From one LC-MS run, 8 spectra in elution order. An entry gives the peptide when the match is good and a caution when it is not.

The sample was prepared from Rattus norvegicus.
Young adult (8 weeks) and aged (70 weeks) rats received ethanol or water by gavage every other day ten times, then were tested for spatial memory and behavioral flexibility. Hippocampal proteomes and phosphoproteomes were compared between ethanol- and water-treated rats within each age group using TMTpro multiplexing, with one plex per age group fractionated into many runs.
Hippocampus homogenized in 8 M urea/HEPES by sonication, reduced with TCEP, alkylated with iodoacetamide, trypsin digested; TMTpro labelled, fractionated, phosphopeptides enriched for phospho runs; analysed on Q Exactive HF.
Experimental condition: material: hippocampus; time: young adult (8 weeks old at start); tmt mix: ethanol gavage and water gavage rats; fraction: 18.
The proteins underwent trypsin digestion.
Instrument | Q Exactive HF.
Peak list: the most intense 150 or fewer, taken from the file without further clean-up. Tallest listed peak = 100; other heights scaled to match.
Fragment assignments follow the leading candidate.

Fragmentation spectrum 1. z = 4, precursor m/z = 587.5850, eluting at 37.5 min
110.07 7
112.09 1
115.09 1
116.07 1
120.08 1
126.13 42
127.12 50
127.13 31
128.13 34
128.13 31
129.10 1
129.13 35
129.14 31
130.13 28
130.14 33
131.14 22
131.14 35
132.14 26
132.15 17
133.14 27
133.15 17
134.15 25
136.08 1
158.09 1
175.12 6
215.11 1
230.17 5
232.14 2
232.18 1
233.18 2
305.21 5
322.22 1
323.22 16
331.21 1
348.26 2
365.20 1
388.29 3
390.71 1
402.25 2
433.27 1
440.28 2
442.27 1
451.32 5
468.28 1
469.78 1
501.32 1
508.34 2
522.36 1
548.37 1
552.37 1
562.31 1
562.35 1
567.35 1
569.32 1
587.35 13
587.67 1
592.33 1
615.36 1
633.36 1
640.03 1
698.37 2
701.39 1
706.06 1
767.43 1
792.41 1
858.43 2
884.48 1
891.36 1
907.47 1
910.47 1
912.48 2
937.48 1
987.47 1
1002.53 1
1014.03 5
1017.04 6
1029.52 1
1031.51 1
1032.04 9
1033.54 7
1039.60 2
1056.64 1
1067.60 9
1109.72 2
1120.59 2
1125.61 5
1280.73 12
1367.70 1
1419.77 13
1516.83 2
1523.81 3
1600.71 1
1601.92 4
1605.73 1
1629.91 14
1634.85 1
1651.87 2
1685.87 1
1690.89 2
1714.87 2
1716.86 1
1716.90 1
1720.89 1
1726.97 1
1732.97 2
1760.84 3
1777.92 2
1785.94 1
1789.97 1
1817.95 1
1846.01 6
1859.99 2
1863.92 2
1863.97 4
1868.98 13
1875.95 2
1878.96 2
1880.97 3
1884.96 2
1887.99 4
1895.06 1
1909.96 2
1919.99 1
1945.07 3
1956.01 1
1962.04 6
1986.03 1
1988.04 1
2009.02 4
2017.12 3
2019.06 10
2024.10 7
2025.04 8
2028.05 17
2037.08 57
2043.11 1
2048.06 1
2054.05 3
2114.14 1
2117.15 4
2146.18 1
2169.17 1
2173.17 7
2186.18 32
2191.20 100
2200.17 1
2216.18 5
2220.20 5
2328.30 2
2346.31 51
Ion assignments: -
Proposed sequence: no confident match
Precursor neutral mass: 2346.311 Da

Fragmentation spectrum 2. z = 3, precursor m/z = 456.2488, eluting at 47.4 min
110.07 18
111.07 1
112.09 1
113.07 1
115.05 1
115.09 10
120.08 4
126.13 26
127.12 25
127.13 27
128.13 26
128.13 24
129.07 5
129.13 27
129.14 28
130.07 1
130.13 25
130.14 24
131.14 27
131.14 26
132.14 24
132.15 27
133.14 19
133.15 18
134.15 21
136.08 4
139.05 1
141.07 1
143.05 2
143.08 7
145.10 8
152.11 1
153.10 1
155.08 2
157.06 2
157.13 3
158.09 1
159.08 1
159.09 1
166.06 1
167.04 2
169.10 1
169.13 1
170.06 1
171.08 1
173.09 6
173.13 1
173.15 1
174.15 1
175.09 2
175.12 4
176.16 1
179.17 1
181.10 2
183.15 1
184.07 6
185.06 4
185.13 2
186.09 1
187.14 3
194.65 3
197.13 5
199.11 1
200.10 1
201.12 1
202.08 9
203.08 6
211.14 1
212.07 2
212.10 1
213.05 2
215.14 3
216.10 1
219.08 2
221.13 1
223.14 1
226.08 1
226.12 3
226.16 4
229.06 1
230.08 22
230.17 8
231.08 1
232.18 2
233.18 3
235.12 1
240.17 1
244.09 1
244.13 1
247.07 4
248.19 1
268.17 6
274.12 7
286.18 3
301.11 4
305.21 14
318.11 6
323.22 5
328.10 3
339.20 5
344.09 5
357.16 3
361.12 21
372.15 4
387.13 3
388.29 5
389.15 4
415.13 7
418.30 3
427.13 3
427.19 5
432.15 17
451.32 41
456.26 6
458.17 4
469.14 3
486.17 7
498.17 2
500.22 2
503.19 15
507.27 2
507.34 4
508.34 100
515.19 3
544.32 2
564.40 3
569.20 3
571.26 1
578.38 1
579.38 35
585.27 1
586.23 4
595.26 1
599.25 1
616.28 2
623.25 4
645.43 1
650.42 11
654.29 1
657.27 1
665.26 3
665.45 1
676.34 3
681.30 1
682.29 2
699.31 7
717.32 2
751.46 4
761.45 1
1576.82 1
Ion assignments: -
Proposed sequence: no confident match
Precursor neutral mass: 1365.725 Da

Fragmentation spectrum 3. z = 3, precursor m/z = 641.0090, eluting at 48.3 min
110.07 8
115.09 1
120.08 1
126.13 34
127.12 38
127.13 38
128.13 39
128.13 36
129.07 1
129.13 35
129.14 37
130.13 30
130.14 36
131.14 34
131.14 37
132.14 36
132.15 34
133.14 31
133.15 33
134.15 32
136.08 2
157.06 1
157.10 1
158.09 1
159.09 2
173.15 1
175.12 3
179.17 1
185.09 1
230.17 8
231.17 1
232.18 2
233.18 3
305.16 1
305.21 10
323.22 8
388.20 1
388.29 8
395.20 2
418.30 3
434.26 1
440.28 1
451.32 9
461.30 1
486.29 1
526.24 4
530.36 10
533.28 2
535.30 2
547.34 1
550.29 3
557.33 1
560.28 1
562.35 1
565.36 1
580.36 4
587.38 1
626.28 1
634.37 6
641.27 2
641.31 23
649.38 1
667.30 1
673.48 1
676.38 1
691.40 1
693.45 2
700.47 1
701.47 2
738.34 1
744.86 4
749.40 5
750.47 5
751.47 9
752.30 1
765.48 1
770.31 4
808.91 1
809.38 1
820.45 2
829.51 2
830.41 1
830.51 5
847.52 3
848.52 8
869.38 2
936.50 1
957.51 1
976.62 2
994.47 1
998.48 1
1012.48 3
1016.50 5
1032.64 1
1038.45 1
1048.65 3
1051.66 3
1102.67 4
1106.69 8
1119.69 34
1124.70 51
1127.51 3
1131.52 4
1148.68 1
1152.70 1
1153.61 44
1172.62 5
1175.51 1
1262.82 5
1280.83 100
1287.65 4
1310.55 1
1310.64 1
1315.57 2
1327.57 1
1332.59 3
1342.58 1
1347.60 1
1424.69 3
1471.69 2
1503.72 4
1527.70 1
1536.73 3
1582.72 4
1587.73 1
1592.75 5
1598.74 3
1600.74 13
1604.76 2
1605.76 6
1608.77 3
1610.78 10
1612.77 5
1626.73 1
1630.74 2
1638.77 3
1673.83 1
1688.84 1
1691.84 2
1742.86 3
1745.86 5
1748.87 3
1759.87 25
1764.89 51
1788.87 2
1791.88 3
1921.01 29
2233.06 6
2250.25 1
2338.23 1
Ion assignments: -
Proposed sequence: none found
Precursor neutral mass: 1920.005 Da

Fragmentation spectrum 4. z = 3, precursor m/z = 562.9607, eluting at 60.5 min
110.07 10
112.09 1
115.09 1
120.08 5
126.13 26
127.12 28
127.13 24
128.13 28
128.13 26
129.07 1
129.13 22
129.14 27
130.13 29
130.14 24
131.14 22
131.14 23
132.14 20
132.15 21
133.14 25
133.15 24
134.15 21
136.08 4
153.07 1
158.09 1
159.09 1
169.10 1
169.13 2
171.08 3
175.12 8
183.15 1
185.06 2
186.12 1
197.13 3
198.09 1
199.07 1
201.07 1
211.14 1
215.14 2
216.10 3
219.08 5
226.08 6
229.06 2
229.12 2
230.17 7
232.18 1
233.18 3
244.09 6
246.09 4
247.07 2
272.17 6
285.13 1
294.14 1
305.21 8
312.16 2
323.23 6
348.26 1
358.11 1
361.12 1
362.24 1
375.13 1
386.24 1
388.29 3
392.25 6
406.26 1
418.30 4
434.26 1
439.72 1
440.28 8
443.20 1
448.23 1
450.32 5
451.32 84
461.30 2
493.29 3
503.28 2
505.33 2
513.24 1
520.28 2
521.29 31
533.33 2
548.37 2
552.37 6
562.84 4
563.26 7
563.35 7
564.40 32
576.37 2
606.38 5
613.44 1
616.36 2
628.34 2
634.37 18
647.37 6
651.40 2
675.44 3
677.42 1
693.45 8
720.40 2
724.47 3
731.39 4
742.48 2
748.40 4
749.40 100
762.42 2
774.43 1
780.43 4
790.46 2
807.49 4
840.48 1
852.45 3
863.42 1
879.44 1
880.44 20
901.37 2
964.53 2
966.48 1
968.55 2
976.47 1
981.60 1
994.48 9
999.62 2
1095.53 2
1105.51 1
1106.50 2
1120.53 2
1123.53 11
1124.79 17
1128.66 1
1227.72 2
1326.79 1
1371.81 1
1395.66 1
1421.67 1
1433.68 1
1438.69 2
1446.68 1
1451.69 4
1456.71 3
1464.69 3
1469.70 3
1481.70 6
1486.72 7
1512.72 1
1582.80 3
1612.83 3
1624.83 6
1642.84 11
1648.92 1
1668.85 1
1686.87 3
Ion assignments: 126.13: tag reporter; 127.12: tag reporter; 127.13: tag reporter; 128.13: tag reporter; 128.13: tag reporter; 129.13: tag reporter; 129.14: tag reporter; 130.13: tag reporter; 130.14: tag reporter; 131.14: tag reporter; 131.14: tag reporter; 132.14: tag reporter; 132.15: tag reporter; 133.14: tag reporter; 133.15: tag reporter; 134.15: tag reporter; 216.10: QD-CO internal; 229.12: LD internal; 244.09: QD internal; 305.21: whole tag; 406.26: a1; 434.26: b1; 451.32: y1; 493.29: a2; 503.28: b2-H2O; 521.29: b2; 606.38: a3; 616.36: b3-H2O; 634.37: b3; 731.39: b4-H2O; 749.40: b4; 1686.87: parent
Proposed sequence: [TMTpro]-ESLDEQDDK[TMTpro] (0.45)
Precursor neutral mass: 1685.860 Da

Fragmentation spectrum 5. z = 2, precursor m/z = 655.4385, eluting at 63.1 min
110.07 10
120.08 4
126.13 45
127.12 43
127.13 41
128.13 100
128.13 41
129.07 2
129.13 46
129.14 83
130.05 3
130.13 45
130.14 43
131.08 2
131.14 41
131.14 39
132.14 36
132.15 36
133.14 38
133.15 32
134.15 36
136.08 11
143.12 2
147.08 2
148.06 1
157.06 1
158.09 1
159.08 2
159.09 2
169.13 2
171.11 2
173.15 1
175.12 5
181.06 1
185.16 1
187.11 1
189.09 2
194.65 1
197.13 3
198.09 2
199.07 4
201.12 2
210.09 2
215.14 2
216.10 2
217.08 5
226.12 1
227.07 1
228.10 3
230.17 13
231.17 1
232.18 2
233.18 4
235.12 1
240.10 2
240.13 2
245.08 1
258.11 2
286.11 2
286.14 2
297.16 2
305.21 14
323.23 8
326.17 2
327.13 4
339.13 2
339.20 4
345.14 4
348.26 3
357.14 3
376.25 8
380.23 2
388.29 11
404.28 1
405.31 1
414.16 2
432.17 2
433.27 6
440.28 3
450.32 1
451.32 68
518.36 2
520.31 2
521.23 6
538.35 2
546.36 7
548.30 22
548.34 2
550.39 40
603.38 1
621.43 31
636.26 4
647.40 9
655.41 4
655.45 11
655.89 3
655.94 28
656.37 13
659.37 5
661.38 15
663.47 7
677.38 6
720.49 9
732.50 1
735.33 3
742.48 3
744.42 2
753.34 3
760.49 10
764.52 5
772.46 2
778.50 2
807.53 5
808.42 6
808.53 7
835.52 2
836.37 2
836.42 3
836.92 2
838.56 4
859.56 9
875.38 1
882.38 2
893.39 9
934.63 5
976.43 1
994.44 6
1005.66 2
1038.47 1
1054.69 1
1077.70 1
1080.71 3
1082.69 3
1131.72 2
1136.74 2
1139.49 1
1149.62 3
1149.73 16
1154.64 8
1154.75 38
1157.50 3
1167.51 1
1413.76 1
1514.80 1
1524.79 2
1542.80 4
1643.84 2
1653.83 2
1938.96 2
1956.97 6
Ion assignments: 126.13: tag reporter; 127.12: tag reporter; 127.13: tag reporter; 128.13: tag reporter; 128.13: tag reporter; 129.13: tag reporter; 129.14: tag reporter; 130.13: tag reporter; 130.14: tag reporter; 131.14: tag reporter; 131.14: tag reporter; 132.14: tag reporter; 132.15: tag reporter; 133.14: tag reporter; 133.15: tag reporter; 134.15: tag reporter; 305.21: whole tag; 348.26: a1; 376.25: b1; 433.27: b2; 451.32: y1; 518.36: a3; 546.36: b3; 550.39: y2; 647.40: b4; 663.47: y3; 732.50: a5; 742.48: b5-H2O; 760.49: b5; 764.52: y4; 859.56: b6; 934.63: y6
Proposed sequence: [TMTpro]-AGLTLVK[TMTpro] (0.85)
Modifications: a TMTpro tag on the N-terminus and a TMTpro tag on K7 | Theoretical neutral mass: 1308.8626 Da | Share of listed intensity explained: 65% | Protein's organism: Rattus norvegicus | Precursor neutral mass: 1308.862 Da

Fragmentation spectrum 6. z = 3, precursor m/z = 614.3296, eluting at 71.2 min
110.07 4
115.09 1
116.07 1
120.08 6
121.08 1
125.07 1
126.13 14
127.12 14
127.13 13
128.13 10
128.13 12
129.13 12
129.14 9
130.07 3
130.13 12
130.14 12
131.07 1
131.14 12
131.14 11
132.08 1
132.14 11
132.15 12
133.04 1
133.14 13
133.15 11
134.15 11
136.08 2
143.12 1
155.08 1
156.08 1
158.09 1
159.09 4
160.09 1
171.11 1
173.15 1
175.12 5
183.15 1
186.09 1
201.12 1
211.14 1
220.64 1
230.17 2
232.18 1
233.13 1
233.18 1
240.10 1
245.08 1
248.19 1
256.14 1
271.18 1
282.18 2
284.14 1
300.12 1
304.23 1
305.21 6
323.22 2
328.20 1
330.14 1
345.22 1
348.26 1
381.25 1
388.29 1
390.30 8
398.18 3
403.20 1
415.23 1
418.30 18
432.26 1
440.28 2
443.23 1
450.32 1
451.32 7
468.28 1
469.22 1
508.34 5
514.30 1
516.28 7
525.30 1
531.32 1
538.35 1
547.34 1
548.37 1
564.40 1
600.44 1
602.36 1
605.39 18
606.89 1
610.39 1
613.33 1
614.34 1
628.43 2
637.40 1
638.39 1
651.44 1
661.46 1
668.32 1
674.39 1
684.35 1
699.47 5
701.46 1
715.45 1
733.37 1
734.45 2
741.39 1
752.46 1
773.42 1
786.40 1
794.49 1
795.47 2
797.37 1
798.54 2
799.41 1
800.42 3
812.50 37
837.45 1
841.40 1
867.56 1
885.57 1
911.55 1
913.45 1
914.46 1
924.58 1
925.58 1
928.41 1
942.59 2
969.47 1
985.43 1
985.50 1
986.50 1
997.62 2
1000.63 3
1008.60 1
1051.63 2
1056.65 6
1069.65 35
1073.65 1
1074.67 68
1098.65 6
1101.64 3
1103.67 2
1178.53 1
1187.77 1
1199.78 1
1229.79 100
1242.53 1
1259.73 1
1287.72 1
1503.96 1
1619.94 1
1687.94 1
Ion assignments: -
Proposed sequence: none found
Precursor neutral mass: 1839.967 Da

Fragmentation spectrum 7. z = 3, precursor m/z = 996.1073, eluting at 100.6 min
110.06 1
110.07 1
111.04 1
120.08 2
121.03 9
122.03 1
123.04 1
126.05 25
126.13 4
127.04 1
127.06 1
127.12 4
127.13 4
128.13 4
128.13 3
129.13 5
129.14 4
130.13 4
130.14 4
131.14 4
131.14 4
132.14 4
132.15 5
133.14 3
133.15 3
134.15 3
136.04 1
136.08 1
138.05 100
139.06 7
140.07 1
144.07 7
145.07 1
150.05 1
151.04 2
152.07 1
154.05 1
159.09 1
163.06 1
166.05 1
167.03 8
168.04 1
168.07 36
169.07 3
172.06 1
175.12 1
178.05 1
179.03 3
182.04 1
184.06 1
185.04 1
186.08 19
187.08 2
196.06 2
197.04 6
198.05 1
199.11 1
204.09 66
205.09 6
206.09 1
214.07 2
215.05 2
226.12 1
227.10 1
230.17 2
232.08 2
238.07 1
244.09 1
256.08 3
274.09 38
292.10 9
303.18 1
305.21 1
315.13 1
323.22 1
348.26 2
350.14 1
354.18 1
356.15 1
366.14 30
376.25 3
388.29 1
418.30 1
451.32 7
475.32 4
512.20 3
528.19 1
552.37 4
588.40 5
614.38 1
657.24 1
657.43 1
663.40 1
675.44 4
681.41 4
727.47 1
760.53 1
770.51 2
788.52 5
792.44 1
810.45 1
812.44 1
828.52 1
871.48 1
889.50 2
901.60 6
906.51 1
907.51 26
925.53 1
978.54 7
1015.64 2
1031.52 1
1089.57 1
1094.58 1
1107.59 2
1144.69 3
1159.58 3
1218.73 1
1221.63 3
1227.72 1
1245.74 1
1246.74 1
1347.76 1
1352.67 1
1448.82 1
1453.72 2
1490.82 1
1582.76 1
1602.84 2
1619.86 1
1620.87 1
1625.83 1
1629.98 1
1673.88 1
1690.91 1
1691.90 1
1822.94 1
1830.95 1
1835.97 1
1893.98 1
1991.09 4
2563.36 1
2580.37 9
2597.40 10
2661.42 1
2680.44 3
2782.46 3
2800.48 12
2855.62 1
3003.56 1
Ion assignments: -
Proposed sequence: no peptide assigned
Precursor neutral mass: 2985.300 Da

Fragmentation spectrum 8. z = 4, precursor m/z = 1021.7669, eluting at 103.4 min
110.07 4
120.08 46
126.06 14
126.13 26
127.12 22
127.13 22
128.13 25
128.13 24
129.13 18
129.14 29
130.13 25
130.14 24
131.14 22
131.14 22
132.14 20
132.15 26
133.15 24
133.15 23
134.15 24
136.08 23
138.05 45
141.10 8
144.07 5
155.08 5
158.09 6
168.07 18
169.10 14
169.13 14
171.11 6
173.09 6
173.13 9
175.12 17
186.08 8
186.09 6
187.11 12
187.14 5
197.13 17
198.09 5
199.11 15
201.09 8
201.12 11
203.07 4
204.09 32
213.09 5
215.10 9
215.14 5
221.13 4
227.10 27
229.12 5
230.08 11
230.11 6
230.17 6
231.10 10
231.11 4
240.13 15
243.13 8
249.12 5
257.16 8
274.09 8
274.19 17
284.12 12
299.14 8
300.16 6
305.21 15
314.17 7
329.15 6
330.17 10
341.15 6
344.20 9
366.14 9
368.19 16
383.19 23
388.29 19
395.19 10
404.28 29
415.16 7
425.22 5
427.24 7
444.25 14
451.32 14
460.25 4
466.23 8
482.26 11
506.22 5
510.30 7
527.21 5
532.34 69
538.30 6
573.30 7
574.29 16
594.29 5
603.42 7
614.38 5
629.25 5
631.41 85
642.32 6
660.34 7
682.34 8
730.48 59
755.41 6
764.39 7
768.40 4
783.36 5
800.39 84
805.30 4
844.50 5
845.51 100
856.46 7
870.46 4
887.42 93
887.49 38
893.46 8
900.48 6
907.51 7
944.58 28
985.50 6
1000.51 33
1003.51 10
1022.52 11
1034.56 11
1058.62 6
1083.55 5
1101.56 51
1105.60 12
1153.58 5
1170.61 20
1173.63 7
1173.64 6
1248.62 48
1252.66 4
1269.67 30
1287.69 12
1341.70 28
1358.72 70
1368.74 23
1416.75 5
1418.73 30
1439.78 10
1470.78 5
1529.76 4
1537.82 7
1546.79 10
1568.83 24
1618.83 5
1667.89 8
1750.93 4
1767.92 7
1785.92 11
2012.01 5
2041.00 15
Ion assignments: -
Proposed sequence: unknown
Precursor neutral mass: 4083.038 Da